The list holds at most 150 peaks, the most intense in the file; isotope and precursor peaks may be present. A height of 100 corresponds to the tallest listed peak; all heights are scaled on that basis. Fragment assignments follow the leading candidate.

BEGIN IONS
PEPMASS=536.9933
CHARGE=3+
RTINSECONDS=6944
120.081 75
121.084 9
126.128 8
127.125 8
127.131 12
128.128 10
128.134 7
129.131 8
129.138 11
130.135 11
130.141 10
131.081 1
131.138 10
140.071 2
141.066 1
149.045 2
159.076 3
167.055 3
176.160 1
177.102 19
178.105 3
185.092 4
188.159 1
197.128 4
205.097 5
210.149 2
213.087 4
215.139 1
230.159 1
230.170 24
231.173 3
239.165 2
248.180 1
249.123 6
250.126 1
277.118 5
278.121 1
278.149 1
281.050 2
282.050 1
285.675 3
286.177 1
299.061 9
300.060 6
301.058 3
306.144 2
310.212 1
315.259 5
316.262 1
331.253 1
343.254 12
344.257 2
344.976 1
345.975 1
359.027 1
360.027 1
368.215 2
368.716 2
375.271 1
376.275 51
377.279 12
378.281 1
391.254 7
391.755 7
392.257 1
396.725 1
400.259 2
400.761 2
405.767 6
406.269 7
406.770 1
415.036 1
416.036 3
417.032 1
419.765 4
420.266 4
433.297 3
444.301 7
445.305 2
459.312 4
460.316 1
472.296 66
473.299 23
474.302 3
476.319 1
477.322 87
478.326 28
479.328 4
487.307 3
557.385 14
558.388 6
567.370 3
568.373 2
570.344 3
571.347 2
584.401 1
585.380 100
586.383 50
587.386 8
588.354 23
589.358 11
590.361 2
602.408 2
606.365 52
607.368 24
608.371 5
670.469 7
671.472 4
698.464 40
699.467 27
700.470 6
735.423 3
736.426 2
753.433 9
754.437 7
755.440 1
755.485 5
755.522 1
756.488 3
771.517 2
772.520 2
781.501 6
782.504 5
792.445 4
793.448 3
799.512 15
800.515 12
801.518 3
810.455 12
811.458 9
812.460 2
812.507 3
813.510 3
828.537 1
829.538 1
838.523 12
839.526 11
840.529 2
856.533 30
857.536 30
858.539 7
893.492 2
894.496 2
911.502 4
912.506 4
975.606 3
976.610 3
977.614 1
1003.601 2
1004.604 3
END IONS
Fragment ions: y1+ 376.275; y2+ 477.322; y2++ 239.165; y3+ 606.365; y4+ 753.433; y5+ 810.455; y6+ 911.502; b1+ 343.254; b2+ 472.296; b3+ 585.380; b4+ 698.464; b5+ 799.512; b6+ 856.533; b7+ 1003.601; y2-H2O+ 459.312; y2-H2O++ 230.159; y3-H2O+ 588.354; y4-H2O+ 735.423; y4-H2O++ 368.215; y5-H2O+ 792.445; y5-H2O++ 396.725; y6-H2O+ 893.492; b3-H2O+ 567.370; b5-H2O+ 781.501; b6-H2O+ 838.523; a1+ 315.259; a2+ 444.301; a3+ 557.385; a4+ 670.469; a5+ 771.517; a6+ 828.537; a7+ 975.606; int(TG-CO) 131.081; int(TG-H2O) 141.066; int(TG) 159.076; int(GF-CO) 177.102; int(LT-H2O) 197.128; int(GF) 205.097; int(LT) 215.139; int(FE-CO) 249.123; int(FE) 277.118; int(TGF) 306.144; imm F 120.081; intact tag 230.170; reporter ion 126.128; reporter ion 127.125; reporter ion 127.131; reporter ion 128.128; reporter ion 128.134; reporter ion 129.131; reporter ion 129.138; reporter ion 130.135; reporter ion 130.141; reporter ion 131.138; imm F 13C 121.084; int(GF-CO) 13C 178.105; intact tag 13C 231.173; int(FE-CO) 13C 250.126; int(FE) 13C 278.121; a1+ 13C 316.262; b1+ 13C 344.257; y4-H2O++ 13C 368.716; y1+ 13C 377.279; y1+ 13C2 378.281; a2+ 13C 445.305; y2-H2O+ 13C 460.316; b2+ 13C 473.299; b2+ 13C2 474.302; y2+ 13C 478.326; y2+ 13C2 479.328; a3+ 13C 558.388; b3-H2O+ 13C 568.373; b3+ 13C 586.383; b3+ 13C2 587.386; y3-H2O+ 13C 589.358; y3-H2O+ 13C2 590.361; y3+ 13C 607.368; y3+ 13C2 608.371; a4+ 13C 671.472; b4+ 13C 699.467; b4+ 13C2 700.470; y4-H2O+ 13C 736.426; y4+ 13C 754.437; y4+ 13C2 755.440; a5+ 13C 772.520; b5-H2O+ 13C 782.504; y5-H2O+ 13C 793.448; b5+ 13C 800.515; b5+ 13C2 801.518; y5+ 13C 811.458; y5+ 13C2 812.460; a6+ 13C 829.538; b6-H2O+ 13C 839.526; b6-H2O+ 13C2 840.529; b6+ 13C 857.536; b6+ 13C2 858.539; y6-H2O+ 13C 894.496; y6+ 13C 912.506; a7+ 13C 976.610; a7+ 13C2 977.614
First choice: (tmt)-LELLTGFETK(tmt) (confidence 99%)
Chemical formula: C69[13C]8H127N13[15N]2O21; Calculated mass: 1607.9540 Da; Intensity explained: 90%; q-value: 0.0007; From protein: Phospholipid scramblase (scramb2, Q9VZW1)

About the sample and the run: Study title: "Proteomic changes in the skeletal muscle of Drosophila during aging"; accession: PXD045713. The sample is from Drosophila melanogaster. Sample details: run type: fraction series; strain: w1118; material: thorax (skeletal muscle), male; mixed conditions: age 1 week and 8 weeks; fraction: 7. The digest was prepared with trypsin. MS2 spectra: HCD, acquired on Orbitrap Fusion.